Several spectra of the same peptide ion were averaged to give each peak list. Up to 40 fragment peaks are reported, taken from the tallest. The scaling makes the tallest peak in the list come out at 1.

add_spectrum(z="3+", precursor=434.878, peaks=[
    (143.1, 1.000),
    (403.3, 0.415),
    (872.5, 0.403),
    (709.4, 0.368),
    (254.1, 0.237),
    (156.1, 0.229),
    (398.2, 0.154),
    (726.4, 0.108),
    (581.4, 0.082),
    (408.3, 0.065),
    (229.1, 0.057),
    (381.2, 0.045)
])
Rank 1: IM[Oxidation]GIYFDYHK
Est. probability: 60%
Peak assignments: y5 (709.4); y6 (872.5); a4 (403.3)

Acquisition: Sample species: Zea mays. The data were collected using HCD fragmentation. Fragment tolerance: 0.5 m/z.